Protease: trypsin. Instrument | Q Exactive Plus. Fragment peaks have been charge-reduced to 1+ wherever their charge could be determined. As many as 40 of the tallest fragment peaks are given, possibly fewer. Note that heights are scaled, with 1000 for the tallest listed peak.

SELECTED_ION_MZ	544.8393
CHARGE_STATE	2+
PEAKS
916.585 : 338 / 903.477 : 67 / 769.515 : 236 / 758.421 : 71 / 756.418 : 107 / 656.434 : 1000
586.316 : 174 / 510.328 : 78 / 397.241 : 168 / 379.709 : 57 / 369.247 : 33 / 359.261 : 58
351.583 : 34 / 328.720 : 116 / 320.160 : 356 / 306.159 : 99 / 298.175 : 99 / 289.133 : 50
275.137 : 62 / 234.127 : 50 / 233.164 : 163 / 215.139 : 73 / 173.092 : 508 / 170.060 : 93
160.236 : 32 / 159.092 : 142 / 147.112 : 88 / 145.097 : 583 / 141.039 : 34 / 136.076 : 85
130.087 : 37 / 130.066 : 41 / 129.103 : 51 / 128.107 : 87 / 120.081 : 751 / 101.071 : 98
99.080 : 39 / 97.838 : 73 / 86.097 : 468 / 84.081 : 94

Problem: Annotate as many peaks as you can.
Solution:
m/z 147.112: y1
m/z 359.261: y3
m/z 656.434: y6
m/z 328.720: y6^2
m/z 769.515: y7
m/z 916.585: y8
m/z 173.092: b2
m/z 320.160: b3
m/z 129.103: y1-18
m/z 130.087: y1-17
m/z 145.097: a2
m/z 298.175: LPS internal
m/z 397.241: PSLV internal
m/z 510.328: PSLVL internal
m/z 84.081: immonium K-17
m/z 86.097: immonium L/I
m/z 120.081: immonium F

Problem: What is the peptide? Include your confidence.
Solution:
* TAFLPSLVLK (prob. 99%)

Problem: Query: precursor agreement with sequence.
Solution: The calculated m/z is 544.8393, so the error is -0.1 ppm.

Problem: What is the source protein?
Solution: TonB-dependent receptor (Fjoh_0545, A5FMJ2), residues 638 to 647.